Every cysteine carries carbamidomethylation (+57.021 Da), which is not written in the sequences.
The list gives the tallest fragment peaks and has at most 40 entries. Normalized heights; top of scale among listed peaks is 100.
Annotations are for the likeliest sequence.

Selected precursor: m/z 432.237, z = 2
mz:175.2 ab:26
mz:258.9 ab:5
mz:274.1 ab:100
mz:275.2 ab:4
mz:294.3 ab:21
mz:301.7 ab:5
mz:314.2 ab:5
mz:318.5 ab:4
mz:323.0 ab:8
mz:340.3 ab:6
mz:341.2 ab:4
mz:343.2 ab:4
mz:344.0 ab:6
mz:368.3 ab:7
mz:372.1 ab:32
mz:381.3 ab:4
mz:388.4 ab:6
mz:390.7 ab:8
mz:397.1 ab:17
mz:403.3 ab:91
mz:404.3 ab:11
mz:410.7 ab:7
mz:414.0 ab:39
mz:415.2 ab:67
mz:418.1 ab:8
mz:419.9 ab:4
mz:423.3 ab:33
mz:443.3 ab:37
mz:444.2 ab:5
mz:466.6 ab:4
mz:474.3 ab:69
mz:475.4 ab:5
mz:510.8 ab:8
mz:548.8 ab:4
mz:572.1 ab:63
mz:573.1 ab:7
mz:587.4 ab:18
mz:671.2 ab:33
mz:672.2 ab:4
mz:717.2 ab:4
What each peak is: y1 at 175.2, y2 at 274.1, y5++ at 294.3, y3 at 403.3, y3 M+1 at 404.3, p-H2O++ at 423.3, b4-H2O at 443.3, b4-H2O M+1 at 444.2, y4 at 474.3, y4 M+1 at 475.4, y5 at 587.4
Sequence: EFLAEVR [0.98]
PTMs: none | Molecular formula: C39H62N10O12 | Calculated monoisotopic mass: 862.4549 Da | Matched intensity: 52% | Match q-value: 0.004 | Observed mass: 862.459 Da | Residues whose order the peaks leave open: E1-F2

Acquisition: The biological source of the sample is Trypanosoma brucei. Sample details: material: cell lysate; treatment: affinity pull-down with TbUMSBP2 bait; extract: high-salt eluate, SDS-PAGE gel band, tryptic digest. The digest was prepared with trypsin. Mass spectrometer: LTQ Orbitrap. Fragmentation method: CID. The fragment scans are low resolution (about ±0.5 m/z).